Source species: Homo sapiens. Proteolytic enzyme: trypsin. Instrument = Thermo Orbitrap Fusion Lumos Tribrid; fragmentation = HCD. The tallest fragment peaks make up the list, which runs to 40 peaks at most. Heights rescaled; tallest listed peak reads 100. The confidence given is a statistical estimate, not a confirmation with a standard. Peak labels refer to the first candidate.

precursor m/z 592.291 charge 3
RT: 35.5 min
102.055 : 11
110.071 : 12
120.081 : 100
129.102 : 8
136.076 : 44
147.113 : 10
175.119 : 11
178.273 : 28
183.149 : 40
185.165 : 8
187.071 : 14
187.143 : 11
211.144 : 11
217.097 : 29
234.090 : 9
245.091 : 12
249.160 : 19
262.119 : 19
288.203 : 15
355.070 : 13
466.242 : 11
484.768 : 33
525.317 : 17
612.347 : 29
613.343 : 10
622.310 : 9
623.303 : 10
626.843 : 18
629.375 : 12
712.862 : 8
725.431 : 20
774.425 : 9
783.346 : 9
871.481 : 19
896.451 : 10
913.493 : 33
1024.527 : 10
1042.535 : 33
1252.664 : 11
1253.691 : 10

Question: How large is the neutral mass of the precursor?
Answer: First m/z − 1.00728, then × 3: 1773.851 Da.

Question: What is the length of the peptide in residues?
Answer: 15 residues long.

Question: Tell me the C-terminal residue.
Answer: Lysine, symbol K.

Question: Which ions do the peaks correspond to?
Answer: y1 +K (147.113); y4 +HQL (525.317); y5 +S (612.347); y6 +L (725.431); y8 +GM (913.493); y9 +E (1042.535); y11 +PI (1252.664); y11++ (626.843); b2 +FN (262.119); y1-H2O (129.102); y9-H2O (1024.527); b2-NH3 (245.091); int(PI-CO) (183.149); int(EG) (187.071); int(PI) (211.144); int(LSHQ) (466.242); E immonium (102.055); H immonium (110.071); F immonium (120.081)

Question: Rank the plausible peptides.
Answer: FNC[+57.0215]TPIEGMLSHQLK
Reliability: almost certain

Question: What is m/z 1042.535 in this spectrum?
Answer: The peak at m/z 1042.535 is y9: the last 9 residues (EGMLSHQLK), charge 1+.

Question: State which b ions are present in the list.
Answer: b2.

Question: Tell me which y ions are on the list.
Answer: y1, y4, y5, y6, y8, y9 and y11.